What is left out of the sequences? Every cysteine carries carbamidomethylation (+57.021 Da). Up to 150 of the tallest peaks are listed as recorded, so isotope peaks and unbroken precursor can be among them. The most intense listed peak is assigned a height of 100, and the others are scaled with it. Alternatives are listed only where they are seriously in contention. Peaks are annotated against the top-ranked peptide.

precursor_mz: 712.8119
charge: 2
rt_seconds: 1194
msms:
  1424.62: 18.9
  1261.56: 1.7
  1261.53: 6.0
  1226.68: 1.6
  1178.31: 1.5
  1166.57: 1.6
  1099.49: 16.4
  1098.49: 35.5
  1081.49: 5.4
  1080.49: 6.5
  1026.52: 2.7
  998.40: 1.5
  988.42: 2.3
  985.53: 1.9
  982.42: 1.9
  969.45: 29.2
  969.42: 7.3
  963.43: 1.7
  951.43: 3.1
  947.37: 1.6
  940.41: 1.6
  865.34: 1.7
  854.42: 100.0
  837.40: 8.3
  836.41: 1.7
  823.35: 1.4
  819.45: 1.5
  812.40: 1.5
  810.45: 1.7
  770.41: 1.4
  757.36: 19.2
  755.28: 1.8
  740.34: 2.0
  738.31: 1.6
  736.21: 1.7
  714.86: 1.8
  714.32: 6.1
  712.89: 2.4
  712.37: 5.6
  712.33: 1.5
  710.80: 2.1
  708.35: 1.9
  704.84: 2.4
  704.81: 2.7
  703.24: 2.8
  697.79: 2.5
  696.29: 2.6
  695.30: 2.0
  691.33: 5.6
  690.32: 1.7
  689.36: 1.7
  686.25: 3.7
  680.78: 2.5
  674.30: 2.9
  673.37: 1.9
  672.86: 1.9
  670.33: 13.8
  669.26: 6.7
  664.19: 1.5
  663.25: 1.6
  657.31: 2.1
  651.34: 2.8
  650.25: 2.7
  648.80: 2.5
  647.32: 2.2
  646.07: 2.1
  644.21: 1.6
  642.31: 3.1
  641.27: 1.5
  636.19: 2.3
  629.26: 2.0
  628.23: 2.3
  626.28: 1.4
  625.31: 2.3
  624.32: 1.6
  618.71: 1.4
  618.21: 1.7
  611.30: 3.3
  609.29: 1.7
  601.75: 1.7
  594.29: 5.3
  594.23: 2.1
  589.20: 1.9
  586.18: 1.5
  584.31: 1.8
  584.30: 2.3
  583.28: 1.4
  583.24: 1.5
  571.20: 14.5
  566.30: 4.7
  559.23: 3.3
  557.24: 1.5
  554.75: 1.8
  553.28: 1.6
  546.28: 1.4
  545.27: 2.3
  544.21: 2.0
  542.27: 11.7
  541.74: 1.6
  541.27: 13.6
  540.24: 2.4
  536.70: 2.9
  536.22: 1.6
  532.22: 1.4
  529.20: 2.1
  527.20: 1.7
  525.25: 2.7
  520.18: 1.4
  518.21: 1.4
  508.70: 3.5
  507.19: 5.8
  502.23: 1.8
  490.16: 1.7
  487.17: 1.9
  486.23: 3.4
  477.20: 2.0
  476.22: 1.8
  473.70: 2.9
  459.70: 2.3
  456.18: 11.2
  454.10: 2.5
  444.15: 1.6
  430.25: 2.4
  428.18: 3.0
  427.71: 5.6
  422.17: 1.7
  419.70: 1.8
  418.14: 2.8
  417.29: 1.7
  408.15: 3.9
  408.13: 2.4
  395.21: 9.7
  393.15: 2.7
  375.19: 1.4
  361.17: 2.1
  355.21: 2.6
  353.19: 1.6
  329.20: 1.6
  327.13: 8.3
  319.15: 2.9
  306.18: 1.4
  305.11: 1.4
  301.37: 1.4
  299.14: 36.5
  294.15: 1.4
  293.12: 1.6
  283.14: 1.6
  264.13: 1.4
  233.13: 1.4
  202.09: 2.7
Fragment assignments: 395.21 [y3], 670.33 [y5], 757.36 [y6], 854.42 [y7], 427.71 [y7(2+)], 969.45 [y8], 1098.49 [y9], 1261.56 [y10], 327.13 [b2], 456.18 [b3], 571.20 [b4], 755.28 [b6], 525.25 [y4-17], 740.34 [y6-17], 836.41 [y7-18], 837.40 [y7-17], 951.43 [y8-18], 476.22 [y8-18(2+)], 1080.49 [y9-18], 650.25 [b5-18], 865.34 [b7-18], 299.14 [a2], 428.18 [a3], 1424.62 [p], 1081.49 [y9-18 13C], 1099.49 [y9 13C]
Possible peptides:
1) YYEDPSQFYGR (99%)
Chemical formula: C66H85N15O21; Precursor error: +3.4 ppm; Backbone bonds with an ion: 7 of 10; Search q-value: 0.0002; Measured neutral mass: 1423.609 Da; Residues whose order the peaks leave open: Q7-F8, Y9-R11

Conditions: The enzyme used for digestion was trypsin. Data were collected on timsTOF Pro.